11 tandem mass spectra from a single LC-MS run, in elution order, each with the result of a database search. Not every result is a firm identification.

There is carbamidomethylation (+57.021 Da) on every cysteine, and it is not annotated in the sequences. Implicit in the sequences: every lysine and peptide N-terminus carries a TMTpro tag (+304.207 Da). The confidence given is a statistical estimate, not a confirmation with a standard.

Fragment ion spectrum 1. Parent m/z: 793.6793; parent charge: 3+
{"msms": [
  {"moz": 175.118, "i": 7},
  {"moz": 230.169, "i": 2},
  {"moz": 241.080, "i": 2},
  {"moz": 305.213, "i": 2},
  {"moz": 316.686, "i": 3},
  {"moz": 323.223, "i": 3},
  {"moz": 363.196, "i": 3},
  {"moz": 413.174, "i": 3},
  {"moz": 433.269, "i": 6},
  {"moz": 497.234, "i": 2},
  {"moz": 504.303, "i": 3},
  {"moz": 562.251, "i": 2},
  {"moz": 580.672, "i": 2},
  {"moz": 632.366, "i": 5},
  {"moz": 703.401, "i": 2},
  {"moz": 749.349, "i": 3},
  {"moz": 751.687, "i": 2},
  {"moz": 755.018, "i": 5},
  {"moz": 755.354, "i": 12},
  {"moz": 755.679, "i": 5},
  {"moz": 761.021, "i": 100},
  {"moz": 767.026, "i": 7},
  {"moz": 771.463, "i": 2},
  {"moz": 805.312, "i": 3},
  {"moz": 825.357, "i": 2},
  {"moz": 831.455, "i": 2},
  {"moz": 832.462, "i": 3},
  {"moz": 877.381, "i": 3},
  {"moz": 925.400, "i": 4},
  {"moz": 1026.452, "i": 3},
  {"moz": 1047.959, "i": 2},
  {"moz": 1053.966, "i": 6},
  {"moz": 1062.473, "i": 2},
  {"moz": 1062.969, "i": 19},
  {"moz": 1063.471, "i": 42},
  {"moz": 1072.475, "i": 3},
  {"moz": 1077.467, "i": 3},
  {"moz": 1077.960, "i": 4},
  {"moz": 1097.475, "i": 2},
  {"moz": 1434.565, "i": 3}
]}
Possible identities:
  QAQAQES[Phospho]EEEEESRSTR as its M+1 isotope - 0.65
  QAQAQESEEEEES[Phospho]RSTR as its M+1 isotope - 0.20
The doubt is over which residue is modified.
Organism: Homo sapiens
Ion assignments under the best match:
- y1, 175.118
- b1, 433.269
- b3, 632.366
- b5 isotope, 832.462
- b2, 504.303
- y3, 363.196
- b4, 703.401
- b5, 831.455
- whole tag, 305.213
- y8^2+, 497.234

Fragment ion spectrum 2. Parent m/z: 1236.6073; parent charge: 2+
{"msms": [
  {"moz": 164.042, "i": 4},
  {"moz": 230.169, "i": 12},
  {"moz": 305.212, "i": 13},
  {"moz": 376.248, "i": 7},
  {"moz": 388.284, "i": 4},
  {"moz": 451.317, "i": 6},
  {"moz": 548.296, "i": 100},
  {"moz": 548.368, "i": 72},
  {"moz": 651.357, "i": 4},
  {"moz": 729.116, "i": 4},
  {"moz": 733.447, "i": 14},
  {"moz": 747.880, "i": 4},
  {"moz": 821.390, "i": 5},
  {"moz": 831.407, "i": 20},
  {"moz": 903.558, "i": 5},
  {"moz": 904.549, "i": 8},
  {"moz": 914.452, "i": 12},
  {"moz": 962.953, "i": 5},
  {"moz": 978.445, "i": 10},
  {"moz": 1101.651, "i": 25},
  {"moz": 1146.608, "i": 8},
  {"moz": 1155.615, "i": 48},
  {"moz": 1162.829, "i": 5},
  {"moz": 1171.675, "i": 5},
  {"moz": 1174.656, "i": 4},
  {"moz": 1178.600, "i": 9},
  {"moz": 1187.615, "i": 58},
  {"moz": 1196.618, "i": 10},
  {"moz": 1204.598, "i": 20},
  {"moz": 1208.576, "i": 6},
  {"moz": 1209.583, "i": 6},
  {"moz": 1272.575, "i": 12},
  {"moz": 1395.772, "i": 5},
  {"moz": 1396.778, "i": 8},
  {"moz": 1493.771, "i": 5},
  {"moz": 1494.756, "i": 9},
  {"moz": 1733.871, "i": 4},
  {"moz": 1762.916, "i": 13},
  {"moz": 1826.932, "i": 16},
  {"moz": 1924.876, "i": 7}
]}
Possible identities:
  AGDPGEM[Oxidation]PQS[Phospho]PTGLGQPK as its M+1 isotope - 0.90
Calculated monoisotopic mass: 2470.2060 Da
Bonds covered: 9 of 17
Organism: Homo sapiens
Ion assignments:
- b3, 548.296
- y2, 548.368
- y8, 1101.651
- b6, 831.407
- y4, 733.447
- whole tag, 305.212
- b10-H3PO4, 1272.575
- b7-CH4SO, 914.452
- b7, 978.445
- y11-H3PO4 isotope, 1396.778
- b1, 376.248
- y1, 451.317
- y11-H3PO4, 1395.772
- y6, 903.558

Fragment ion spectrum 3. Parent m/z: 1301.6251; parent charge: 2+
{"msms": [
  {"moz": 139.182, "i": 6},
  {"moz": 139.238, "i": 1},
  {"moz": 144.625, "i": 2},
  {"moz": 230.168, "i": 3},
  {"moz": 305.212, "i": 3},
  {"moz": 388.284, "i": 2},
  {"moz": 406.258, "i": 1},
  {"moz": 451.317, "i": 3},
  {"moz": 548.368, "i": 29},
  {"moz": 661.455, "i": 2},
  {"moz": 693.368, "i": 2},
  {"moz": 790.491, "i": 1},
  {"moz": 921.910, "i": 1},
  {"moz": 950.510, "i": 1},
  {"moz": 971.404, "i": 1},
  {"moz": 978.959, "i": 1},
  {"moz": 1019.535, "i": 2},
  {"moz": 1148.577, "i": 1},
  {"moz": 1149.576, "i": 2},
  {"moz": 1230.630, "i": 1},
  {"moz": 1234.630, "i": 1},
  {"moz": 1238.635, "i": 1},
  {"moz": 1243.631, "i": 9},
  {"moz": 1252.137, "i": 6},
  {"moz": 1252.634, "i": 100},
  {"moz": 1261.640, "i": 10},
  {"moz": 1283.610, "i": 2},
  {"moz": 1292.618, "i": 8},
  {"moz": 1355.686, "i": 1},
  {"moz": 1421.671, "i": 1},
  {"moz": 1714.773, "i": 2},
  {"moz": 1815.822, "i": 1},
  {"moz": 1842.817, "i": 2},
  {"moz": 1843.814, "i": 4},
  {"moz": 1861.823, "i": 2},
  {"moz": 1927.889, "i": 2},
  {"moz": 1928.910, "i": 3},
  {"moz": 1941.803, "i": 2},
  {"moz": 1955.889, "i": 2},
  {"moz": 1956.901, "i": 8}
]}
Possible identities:
  TASETRS[Phospho]EGSEYEEIPK as its M+1 isotope - 0.90
Calculated monoisotopic mass: 2600.2504 Da
Bonds covered: 8 of 16
Ion assignments:
- precursor-H3PO4^2+ isotope, 1252.634
- y2, 548.368
- b15-H3PO4 isotope, 1956.901
- precursor-NH3^2+, 1292.618
- precursor-H3PO4^2+, 1252.137
- b14-H3PO4 isotope, 1843.814
- whole tag, 305.212
- y1, 451.317
- y3, 661.455
- b15-H3PO4, 1955.889
- b7-H3PO4, 1019.535
- b14-H3PO4, 1842.817
- b4, 693.368
- b8-H3PO4 isotope, 1149.576
- b8-H3PO4, 1148.577
- b1, 406.258
- y4, 790.491
- y9, 1355.686
- b6, 950.510
- b14-H3PO4^2+, 921.910
- b11-H3PO4, 1421.671

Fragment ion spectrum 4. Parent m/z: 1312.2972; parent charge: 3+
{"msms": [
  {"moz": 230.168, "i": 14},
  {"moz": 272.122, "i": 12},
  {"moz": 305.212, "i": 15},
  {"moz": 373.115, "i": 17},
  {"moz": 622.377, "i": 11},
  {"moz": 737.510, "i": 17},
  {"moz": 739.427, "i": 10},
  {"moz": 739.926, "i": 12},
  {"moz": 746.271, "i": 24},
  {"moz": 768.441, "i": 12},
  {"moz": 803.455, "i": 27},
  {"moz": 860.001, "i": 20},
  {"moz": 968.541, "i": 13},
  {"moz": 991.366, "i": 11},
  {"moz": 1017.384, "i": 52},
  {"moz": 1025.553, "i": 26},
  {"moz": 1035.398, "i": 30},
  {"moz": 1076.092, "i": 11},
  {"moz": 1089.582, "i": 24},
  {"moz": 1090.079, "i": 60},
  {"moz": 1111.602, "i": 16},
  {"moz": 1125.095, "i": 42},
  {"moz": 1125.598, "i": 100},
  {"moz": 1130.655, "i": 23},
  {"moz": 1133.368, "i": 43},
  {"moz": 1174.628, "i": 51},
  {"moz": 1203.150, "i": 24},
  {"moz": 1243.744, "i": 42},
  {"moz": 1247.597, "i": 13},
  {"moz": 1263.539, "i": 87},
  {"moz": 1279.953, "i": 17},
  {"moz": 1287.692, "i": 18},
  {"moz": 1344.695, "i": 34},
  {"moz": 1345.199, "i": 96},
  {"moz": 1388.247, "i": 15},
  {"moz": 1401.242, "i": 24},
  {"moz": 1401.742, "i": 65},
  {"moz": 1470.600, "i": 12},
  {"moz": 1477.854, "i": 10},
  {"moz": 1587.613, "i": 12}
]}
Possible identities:
  KYTELPHGAISEDQAVGPADIPCDS[Phospho]TGQTST as its M+1 isotope - 0.30
  KYTELPHGAISEDQAVGPADIPCDSTGQTS[Phospho]T as its M+1 isotope - 0.30
  KYTELPHGAISEDQAVGPADIPCDSTGQT[Phospho]ST as its M+1 isotope - 0.15
  KYTELPHGAISEDQAVGPADIPCDST[Phospho]GQTST as its M+1 isotope - 0.10
The doubt is over which residue is modified.
Organism: Homo sapiens
Ion assignments under the best match:
- b15^2+ isotope, 1125.598
- b20^2+ isotope, 1345.199
- b21^2+ isotope, 1401.742
- b14^2+ isotope, 1090.079
- b16^2+, 1174.628
- y10, 1133.368
- b5, 1243.744
- b15^2+, 1125.095
- b20^2+, 1344.695
- y10-H3PO4, 1035.398
- b9^2+, 803.455
- b13^2+, 1025.553
- b21^2+, 1401.242
- b14^2+, 1089.582
- b17^2+, 1203.150
- b4, 1130.655
- b10^2+, 860.001
- b1, 737.510
- internal-PCD, 373.115
- whole tag, 305.212
- b7^2+ isotope, 739.926
- b5^2+, 622.377
- b7^2+, 739.427
- b7, 1477.854

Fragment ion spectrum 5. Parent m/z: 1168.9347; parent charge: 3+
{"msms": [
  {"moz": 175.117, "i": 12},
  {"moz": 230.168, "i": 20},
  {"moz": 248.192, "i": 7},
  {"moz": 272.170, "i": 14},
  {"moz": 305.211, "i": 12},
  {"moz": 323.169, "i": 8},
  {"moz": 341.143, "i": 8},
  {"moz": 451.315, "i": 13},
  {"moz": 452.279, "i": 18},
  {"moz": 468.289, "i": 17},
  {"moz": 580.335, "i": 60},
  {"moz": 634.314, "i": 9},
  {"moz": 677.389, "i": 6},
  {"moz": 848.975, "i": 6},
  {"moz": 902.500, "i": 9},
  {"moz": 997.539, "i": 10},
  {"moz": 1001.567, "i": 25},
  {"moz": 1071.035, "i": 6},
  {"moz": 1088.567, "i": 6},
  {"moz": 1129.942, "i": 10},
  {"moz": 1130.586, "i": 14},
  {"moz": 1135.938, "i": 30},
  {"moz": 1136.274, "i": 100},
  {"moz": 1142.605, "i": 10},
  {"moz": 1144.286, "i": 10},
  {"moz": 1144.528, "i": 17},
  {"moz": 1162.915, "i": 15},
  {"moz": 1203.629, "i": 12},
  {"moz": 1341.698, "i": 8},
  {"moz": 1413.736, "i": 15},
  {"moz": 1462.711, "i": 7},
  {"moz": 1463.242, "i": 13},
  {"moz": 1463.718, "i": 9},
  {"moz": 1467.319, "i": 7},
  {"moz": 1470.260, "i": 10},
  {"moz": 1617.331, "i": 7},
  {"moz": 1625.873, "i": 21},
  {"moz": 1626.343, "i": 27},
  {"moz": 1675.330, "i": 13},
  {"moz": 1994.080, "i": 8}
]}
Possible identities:
  FQPPQVPDQAPAEAPTEKTEVS[Phospho]PVPR as its M+1 isotope - 0.75
  FQPPQVPDQAPAEAPT[Phospho]EKTEVSPVPR as its M+1 isotope - 0.05
  FQPPQVPDQAPAEAPTEKT[Phospho]EVSPVPR as its M+1 isotope - 0.05
The doubt is over which residue is modified.
Organism: Homo sapiens
Ion assignments under the best match:
- precursor-H3PO4^3+ isotope, 1136.274
- b2, 580.335
- precursor-H3PO4^3+, 1135.938
- b6, 1001.567
- b1, 452.279
- y4, 468.289
- y24-H3PO4^2+, 1413.736
- precursor-NH3^3+, 1162.915
- y2, 272.170
- whole tag, 305.211
- y1, 175.117
- y16-H3PO4^2+, 997.539
- b5, 902.500
- internal-PPQVPD, 634.314
- internal-PDQ, 341.143
- y16-H3PO4, 1994.080
- internal-QPP, 323.169
- b9, 1341.698
- y13-H3PO4^2+, 848.975
- b3, 677.389

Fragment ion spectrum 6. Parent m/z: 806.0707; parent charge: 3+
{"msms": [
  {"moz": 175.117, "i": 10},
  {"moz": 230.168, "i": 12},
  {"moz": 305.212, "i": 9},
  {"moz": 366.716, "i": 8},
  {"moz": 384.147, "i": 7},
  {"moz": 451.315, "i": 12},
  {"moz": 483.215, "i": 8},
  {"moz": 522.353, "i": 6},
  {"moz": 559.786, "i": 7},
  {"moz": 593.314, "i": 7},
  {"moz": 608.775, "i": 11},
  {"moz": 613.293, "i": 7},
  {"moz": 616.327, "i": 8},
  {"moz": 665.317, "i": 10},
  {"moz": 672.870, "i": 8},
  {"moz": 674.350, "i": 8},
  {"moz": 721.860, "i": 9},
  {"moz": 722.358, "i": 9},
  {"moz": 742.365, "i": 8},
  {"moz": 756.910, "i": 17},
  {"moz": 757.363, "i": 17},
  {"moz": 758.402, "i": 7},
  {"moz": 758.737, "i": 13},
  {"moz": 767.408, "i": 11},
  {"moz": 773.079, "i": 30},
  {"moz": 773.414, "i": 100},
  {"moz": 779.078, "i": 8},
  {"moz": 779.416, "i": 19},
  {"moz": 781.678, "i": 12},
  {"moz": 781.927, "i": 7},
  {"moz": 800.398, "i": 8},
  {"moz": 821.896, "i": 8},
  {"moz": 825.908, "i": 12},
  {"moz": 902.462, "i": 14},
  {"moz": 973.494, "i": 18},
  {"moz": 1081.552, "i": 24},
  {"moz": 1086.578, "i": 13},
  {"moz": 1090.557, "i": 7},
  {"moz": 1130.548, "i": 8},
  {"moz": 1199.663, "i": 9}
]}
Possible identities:
  TRTS[Phospho]QEELLAEVVQGQSR as its M+1 isotope - 0.45
  T[Phospho]RTSQEELLAEVVQGQSR as its M+1 isotope - 0.25
  TRT[Phospho]SQEELLAEVVQGQSR as its M+1 isotope - 0.15
The doubt is over which residue is modified.
Organism: Homo sapiens
Ion assignments under the best match:
- y7, 773.414
- precursor-H3PO4^3+, 773.079
- y9, 973.494
- y8, 902.462
- y10, 1086.578
- b7^2+, 608.775
- b8^2+, 665.317
- y1, 175.117
- y11, 1199.663
- b9^2+ isotope, 722.358
- b9^2+, 721.860
- whole tag, 305.212
- b9-H3PO4^2+, 672.870
- b11^2+, 821.896
- b4-H3PO4^2+, 366.716
- b8-H3PO4^2+, 616.327
- y6, 674.350
- b7-H3PO4^2+, 559.786

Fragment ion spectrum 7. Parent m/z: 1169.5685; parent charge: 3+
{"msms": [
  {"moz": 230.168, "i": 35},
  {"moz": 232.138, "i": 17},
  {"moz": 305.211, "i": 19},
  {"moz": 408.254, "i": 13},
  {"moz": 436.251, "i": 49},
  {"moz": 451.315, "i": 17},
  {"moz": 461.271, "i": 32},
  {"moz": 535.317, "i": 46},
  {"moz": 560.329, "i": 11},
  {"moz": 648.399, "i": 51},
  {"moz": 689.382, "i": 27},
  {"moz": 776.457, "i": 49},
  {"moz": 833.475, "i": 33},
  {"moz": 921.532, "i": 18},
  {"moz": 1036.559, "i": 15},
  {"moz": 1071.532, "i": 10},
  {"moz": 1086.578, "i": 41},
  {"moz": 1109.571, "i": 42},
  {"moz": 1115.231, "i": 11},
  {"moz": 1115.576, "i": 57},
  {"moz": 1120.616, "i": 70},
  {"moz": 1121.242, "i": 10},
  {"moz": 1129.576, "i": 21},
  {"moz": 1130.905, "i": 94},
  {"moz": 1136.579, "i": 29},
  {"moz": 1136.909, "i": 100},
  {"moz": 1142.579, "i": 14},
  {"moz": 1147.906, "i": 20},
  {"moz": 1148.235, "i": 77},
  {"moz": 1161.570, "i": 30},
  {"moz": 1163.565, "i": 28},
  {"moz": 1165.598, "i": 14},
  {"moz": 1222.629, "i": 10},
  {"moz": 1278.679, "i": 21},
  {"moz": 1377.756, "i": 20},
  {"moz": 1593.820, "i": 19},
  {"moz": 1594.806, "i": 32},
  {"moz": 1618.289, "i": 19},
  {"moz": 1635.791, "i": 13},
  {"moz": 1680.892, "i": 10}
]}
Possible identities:
  MVIQGPSS[Phospho]PQGEAM[Oxidation]VTDVLEDQKEGR as its M+1 isotope - 0.80
  MVIQGPS[Phospho]SPQGEAM[Oxidation]VTDVLEDQKEGR as its M+1 isotope - 0.20
The doubt is over which residue is modified.
Organism: Homo sapiens
Ion assignments under the best match:
- precursor-H3PO4^3+ isotope, 1136.909
- precursor-CH4SO^3+ isotope, 1148.235
- b3, 648.399
- b1, 436.251
- b4, 776.457
- b2, 535.317
- b8-H3PO4, 1086.578
- b5, 833.475
- y5^2+, 461.271
- y18^2+, 1161.570
- precursor-H3PO4^3+, 1136.579
- precursor-NH3^3+, 1163.565
- y9^2+, 689.382
- y8, 1278.679
- y18-CH4SO^2+, 1129.576
- precursor-CH4SO^3+, 1147.906
- y9, 1377.756
- whole tag, 305.211
- y11, 1593.820
- y5, 921.532
- y2, 232.138
- y6, 1036.559
- y7, 1165.598
- a1, 408.254

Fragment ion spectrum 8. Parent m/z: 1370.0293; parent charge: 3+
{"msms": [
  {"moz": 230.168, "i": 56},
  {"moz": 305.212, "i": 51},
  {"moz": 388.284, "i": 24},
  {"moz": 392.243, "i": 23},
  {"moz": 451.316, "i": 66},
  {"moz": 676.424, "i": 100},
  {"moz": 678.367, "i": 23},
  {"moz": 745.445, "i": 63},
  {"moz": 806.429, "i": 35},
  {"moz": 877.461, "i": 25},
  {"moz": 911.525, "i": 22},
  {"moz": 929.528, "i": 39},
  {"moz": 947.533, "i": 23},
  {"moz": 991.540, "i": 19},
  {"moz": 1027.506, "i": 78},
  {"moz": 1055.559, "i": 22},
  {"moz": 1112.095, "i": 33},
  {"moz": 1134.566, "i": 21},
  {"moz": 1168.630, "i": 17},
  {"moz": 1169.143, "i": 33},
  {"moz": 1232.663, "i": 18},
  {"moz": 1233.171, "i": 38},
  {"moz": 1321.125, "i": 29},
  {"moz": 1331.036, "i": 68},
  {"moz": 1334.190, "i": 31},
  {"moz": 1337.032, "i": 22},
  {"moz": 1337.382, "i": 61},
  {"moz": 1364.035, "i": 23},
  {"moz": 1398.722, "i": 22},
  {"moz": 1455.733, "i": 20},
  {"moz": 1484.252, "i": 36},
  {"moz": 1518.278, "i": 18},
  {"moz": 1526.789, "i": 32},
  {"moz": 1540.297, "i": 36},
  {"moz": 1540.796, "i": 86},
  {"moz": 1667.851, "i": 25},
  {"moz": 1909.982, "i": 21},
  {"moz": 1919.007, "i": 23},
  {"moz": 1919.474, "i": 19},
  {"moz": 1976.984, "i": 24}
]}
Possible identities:
  SSQAQAQELETKAELLQSDENGIPSS[Phospho]PQK as its M+2 isotope - 0.75
  SSQAQAQELETKAELLQ[Deamidated]SDENGIPS[Phospho]SPQK as its M+1 isotope - 0.10
Organism: Homo sapiens
Ion assignments under the best match:
- y3, 676.424
- b23^2+ isotope, 1540.796
- y6, 1027.506
- y1, 451.316
- y4-H3PO4, 745.445
- whole tag, 305.212
- y6-H3PO4, 929.528
- b17^2+ isotope, 1233.171
- b23^2+, 1540.297
- b5, 806.429
- b15^2+, 1112.095
- b6, 877.461
- b4, 678.367
- b1, 392.243
- b14^2+, 1055.559
- b8, 1134.566
- b17^2+, 1232.663
- b16^2+, 1168.630

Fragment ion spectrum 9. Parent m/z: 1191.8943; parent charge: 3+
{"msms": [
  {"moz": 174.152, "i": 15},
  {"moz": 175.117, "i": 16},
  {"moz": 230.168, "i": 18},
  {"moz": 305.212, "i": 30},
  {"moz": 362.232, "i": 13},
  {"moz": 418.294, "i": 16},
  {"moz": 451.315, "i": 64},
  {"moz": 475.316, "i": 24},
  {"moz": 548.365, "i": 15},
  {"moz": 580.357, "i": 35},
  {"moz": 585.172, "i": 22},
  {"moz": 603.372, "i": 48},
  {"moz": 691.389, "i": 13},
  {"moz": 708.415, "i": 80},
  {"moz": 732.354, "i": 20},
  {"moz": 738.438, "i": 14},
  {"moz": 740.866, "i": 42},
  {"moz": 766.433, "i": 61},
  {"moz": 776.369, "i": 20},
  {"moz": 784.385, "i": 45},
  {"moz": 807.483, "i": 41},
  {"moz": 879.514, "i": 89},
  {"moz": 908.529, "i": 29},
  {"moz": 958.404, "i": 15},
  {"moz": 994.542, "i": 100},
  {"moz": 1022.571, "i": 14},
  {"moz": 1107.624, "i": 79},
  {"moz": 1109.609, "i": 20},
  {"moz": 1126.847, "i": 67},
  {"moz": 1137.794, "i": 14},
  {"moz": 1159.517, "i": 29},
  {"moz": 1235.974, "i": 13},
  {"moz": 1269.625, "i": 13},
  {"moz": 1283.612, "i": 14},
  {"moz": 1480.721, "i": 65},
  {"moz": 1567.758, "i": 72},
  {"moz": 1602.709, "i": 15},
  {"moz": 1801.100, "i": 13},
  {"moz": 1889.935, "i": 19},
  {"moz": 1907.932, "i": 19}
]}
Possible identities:
  GIQYIDLSS[Phospho]DSEDVVSPNCSNTVQEK as its M+1 isotope - 0.40
  GIQYIDLS[Phospho]SDSEDVVSPNCSNTVQEK as its M+1 isotope - 0.30
  GIQYIDLSSDS[Phospho]EDVVSPNCSNTVQEK as its M+1 isotope - 0.30
The doubt is over which residue is modified.
Organism: Homo sapiens
Ion assignments under the best match:
- b6, 994.542
- b5, 879.514
- y3, 708.415
- b7, 1107.624
- y11, 1567.758
- y10, 1480.721
- y1, 451.315
- b4, 766.433
- b3, 603.372
- y11^2+, 784.385
- y10^2+, 740.866
- y4, 807.483
- y2, 580.357
- whole tag, 305.212
- y5, 908.529
- b2, 475.316
- y10-NH3^2+, 732.354
- y7, 1109.609
- b15-H3PO4, 1907.932
- a4, 738.438
- y6, 1022.571
- y8, 1269.625
- y3-NH3, 691.389
- b1, 362.232

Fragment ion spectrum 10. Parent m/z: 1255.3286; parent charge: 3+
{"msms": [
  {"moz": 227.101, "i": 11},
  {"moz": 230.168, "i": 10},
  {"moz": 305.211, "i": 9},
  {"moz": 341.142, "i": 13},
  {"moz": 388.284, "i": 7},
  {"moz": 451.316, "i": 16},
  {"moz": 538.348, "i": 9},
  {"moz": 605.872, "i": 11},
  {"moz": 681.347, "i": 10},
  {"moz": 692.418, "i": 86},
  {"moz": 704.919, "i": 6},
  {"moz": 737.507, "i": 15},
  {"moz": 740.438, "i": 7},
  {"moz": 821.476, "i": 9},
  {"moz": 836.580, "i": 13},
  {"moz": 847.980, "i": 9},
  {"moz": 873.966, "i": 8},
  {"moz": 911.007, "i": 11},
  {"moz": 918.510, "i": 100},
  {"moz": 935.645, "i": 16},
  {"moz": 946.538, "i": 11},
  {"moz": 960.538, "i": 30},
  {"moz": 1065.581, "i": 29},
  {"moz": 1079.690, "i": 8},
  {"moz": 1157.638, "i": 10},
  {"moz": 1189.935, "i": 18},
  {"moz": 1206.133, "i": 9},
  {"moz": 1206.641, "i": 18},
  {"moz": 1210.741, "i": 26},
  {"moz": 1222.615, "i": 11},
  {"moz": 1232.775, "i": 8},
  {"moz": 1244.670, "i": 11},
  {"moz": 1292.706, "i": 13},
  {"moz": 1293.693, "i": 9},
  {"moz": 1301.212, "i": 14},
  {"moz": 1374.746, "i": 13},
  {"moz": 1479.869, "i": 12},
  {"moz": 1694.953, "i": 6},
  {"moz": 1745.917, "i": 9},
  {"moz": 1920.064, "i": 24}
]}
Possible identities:
  KVVGSMPTAGSAGS[Phospho]VPENLNLFPEPGSK as its M+1 isotope - 0.95
Calculated monoisotopic mass: 3761.9885 Da
Bonds covered: 15 of 27
Organism: Homo sapiens
Ion assignments:
- y6, 918.510
- y4, 692.418
- b15-H3PO4^2+, 960.538
- y7, 1065.581
- b6, 1210.741
- b15-H3PO4, 1920.064
- y1, 451.316
- b3, 935.645
- b1, 737.507
- internal-PEN, 341.142
- b2, 836.580
- y9, 1292.706
- b9, 1479.869
- b14-H3PO4^2+, 911.007
- b6^2+, 605.872
- internal-PE, 227.101
- internal-PENLNL, 681.347
- y2, 538.348
- whole tag, 305.211
- b12^2+, 847.980
- y13, 1745.917
- b5, 1079.690
- b9^2+, 740.438
- b12, 1694.953
- b8^2+, 704.919

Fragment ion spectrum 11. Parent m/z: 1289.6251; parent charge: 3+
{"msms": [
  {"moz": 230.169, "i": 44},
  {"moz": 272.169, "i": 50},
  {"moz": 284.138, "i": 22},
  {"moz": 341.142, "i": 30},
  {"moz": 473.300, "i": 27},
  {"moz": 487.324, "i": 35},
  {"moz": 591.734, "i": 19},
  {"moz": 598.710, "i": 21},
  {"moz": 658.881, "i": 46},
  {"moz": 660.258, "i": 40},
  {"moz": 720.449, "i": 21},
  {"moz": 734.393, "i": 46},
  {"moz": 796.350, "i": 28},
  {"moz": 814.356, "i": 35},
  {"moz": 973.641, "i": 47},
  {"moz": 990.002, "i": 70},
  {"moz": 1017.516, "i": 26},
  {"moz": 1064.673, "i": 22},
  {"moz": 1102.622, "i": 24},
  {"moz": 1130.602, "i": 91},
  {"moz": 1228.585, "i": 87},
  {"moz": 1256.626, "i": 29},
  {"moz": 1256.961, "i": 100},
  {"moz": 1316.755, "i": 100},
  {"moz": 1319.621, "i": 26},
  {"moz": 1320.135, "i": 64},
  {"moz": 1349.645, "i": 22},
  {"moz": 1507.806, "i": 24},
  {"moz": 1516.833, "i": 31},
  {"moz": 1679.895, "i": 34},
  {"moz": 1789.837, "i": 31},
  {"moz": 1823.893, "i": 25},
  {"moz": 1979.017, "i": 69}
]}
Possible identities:
  S[Phospho]VSSSPWLPQDGFDPSDYAEPMDAVVKPR as its M+1 isotope - 0.50
  SVSSS[Phospho]PWLPQDGFDPSDYAEPMDAVVKPR as its M+1 isotope - 0.25
  SVS[Phospho]SSPWLPQDGFDPSDYAEPMDAVVKPR as its M+1 isotope - 0.10
  SVSS[Phospho]SPWLPQDGFDPSDYAEPMDAVVKPR as its M+1 isotope - 0.05
The doubt is over which residue is modified.
Organism: Homo sapiens
Ion assignments under the best match:
- y9, 1316.755
- precursor-H3PO4^3+ isotope, 1256.961
- b8-H3PO4, 1130.602
- b8, 1228.585
- y15^2+, 990.002
- y15, 1979.017
- y2, 272.169
- y6, 973.641
- y9^2+, 658.881
- b5-H3PO4, 734.393
- internal-PQDGFD, 660.258
- b5-H2O, 814.356
- y6^2+, 487.324
- y12, 1679.895
- b14-H3PO4, 1789.837
- y11, 1516.833
- internal-PQD, 341.142
- precursor-H3PO4^3+, 1256.626
- b2-H3PO4, 473.300
- b7-H3PO4, 1017.516
- y21^2+, 1319.621
- internal-PW, 284.138

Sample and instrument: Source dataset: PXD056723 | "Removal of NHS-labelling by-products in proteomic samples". Species in the dataset: Homo sapiens and Bos taurus. The study develops a post-labelling treatment to reverse over-labelling of serine, threonine and tyrosine residues by NHS-ester isobaric (TMT) reagents, aiming to improve identification and quantitation. A BSA/casein digest was treated with methanol, ammonium hydroxide, hydroxylamine or methylamine, and TMTpro-labelled Expi293 human cell peptides were quenched with Tris, hydroxylamine or methylamine, then pooled and phospho-enriched to test compatibility with phosphopeptides. Tryptic digests labelled with TMTpro, quenched/treated with Tris, hydroxylamine or methylamine (or methanol, ammonium hydroxide for protein mix, 3 h); channels pooled and phosphopeptides enriched with magnetic Zr IMAC beads; LC-MS/MS on Orbitrap Ascend. The enzyme used for digestion was trypsin. Precursors were fragmented using HCD; instrument: Orbitrap Ascend.